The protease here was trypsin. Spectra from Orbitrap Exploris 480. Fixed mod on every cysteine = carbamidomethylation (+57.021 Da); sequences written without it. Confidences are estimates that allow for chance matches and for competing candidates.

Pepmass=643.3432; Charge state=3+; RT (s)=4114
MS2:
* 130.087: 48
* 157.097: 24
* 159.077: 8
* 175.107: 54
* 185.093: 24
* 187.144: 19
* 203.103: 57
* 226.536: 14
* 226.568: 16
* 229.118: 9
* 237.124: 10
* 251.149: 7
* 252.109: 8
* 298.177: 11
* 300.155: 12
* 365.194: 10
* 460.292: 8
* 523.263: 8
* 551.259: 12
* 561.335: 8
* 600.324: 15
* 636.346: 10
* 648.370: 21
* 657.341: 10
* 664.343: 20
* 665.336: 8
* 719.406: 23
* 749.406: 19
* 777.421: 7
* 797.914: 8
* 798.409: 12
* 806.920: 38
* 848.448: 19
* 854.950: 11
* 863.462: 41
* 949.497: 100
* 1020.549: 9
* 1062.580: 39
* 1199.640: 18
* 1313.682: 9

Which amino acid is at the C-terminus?
Arginine, i.e. R.

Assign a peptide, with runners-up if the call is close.
TTIDALNHITEASTTLAR (secure)

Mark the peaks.
159.077,AS internal
175.107,a2
185.093,b2-H2O
203.103,b2
229.118,ID internal
251.149,HI internal
252.109,NH internal
298.177,b3-H2O
300.155,IDA internal
365.194,LNH internal
460.292,y4
561.335,y5
600.324,y11^2+
648.370,y6
657.341,y12^2+
719.406,y7
749.406,y14^2+
797.914,y15-H2O^2+
798.409,y15-NH3^2+
806.920,y15^2+
848.448,y8
854.950,y16-NH3^2+
863.462,y16^2+
949.497,y9
1062.580,y10
1199.640,y11
1313.682,y12

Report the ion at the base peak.
The peak at m/z 949.497 is the ion y9, which here means the last 9 residues (TEASTTLAR), charge 1+.